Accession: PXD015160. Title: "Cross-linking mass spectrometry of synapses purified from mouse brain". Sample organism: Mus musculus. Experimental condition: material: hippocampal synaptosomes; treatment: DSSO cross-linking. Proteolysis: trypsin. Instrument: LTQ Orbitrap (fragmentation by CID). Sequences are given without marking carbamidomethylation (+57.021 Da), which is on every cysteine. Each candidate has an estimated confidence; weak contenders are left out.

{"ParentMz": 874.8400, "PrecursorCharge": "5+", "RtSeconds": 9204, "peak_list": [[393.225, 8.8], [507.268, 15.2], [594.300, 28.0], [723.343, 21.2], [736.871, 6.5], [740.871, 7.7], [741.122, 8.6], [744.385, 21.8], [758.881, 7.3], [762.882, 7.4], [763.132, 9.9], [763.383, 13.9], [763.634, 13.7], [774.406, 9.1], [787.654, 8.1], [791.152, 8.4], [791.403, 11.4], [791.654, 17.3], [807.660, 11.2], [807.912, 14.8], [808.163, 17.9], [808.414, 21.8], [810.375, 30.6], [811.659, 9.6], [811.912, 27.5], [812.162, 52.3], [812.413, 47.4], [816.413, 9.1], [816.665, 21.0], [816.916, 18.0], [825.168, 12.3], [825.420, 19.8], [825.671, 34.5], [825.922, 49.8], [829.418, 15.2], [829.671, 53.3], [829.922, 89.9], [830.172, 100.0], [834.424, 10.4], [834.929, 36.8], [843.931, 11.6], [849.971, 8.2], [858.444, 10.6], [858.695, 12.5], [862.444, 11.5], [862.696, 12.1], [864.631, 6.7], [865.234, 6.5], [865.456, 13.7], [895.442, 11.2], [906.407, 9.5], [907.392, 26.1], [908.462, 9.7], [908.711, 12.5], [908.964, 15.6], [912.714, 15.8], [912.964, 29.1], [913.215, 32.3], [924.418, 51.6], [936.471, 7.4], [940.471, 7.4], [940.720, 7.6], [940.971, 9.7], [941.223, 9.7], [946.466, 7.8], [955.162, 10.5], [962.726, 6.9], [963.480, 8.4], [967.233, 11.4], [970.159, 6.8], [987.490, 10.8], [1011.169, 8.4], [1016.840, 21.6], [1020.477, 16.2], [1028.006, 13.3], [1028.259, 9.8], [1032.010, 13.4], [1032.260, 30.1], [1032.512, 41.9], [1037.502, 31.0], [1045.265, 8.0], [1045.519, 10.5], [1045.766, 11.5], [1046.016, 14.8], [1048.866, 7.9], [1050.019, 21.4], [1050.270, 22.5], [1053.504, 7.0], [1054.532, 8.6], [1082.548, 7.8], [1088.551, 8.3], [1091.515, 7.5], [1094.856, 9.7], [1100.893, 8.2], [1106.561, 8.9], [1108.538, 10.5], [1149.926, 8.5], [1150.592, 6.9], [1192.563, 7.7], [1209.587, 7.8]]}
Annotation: 393.225 y3, 507.268 y4, 594.300 y5, 723.343 y6, 744.385 b20+++, 810.375 y7, 825.922 b15-H2O++, 829.418 y38^5, 834.929 b15++, 906.407 y8-H2O, 907.392 y8-NH3, 924.418 y8, 940.471 y18++, 940.971 y18++ isotope, 1016.840 b28+++, 1020.477 y9-NH3, 1037.502 y9, 1054.532 b29+++, 1091.515 y10-NH3, 1108.538 y10, 1192.563 y11-NH3, 1209.587 y11
Leading candidate: RAALPSHVVTM(ox)LDNFPTNLHPM(diox)SQLSAAITALNSESNFAR
Match probability: 0.25
Alternative assignments: something unlisted, probability 0.75
Measured neutral mass: 4369.164 Da